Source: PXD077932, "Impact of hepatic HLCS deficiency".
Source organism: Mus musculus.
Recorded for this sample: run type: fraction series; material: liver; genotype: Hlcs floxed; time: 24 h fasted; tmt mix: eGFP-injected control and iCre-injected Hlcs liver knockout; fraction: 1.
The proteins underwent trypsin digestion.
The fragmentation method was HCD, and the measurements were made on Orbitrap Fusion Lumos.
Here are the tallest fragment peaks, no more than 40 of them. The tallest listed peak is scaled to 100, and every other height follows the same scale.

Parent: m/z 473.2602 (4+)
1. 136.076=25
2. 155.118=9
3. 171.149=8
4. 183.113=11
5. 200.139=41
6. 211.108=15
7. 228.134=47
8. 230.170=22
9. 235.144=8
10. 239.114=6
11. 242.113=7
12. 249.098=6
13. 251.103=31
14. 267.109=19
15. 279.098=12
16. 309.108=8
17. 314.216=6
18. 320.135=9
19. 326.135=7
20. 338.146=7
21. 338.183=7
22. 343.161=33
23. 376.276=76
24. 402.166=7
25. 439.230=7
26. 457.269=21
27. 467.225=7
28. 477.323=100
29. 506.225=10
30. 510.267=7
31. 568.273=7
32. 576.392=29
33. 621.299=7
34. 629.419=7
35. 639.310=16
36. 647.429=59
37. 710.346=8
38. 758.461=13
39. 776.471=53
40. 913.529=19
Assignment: NLDYVATSIHEAVTK[+229.1629]
Match probability: 99%
Other candidates: n/a
Monoisotopic mass: 1889.0097 Da; From protein: Aspartate aminotransferase, cytoplasmic (Got1, P05201); Residues: 397-411; Observed mass: 1889.012 Da; Stretches of unproven order: N1-L2, V5-I9
Annotated peaks: {"y1": 376.276, "y2": 477.323, "y3": 576.392, "y4": 647.429, "y5": 776.471, "y6": 913.529, "y6^2": 457.269, "b2": 228.134, "b3": 343.161, "b4": 506.225, "y4-H2O": 629.419, "y5-H2O": 758.461, "b2-NH3": 211.108, "b3-NH3": 326.135, "a2": 200.139, "HE-CO internal": 239.114, "HE-H2O internal": 249.098, "DY-CO internal": 251.103, "HE internal": 267.109, "DY internal": 279.098, "HEA-H2O internal": 320.135, "HEA internal": 338.146, "SIH internal": 338.183, "TSIH internal": 439.230, "SIHE internal": 467.225, "Y immonium": 136.076, "cleaved tag": 230.170}